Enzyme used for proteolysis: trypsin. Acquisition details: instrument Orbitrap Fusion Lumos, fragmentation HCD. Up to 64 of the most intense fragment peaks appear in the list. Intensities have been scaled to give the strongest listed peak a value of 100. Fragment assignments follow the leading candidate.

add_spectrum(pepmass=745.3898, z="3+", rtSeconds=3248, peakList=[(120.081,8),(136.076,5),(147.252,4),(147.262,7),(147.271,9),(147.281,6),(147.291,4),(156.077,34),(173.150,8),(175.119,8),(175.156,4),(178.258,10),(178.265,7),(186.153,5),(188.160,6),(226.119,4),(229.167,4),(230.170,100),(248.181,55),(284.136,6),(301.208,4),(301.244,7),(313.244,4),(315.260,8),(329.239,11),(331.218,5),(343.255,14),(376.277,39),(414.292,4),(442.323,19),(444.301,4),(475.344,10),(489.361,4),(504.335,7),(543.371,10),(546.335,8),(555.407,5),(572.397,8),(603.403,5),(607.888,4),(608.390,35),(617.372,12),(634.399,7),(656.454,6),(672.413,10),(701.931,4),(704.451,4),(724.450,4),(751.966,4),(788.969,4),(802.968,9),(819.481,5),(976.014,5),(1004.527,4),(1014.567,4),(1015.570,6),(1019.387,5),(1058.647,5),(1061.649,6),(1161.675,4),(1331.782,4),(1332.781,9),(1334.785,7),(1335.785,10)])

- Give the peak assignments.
  156.077 = y1 +H, 284.136 = y3 +GA, 1019.387 = y9, 343.255 = b1 +[+229.1629]-L, 442.323 = b2 +V, 543.371 = b3 +T, 656.454 = b4 +I, 608.390 = b7(2+) +SK[+229.1629]D, 802.968 = b10(2+) +PYE, 976.014 = b13(2+) +AC[+57.0215]D, 1004.527 = b14(2+) +G, 315.260 = a1, 136.076 = Imm-Y, 230.170 = cleaved tag

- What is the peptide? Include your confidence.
    [+229.1629]-LVTISK[+229.1629]DPYEAC[+57.0215]DGAH - 99%

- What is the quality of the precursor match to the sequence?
  Referenced to the computed m/z of 745.3891, the error is +0.9 ppm.

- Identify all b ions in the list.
  b1, b2, b3, b4, b7, b10, b13 and b14.

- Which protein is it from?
  UDP-glucose 6-dehydrogenase (LOC100770435, A0A8C2MC28), residues 394 to 409.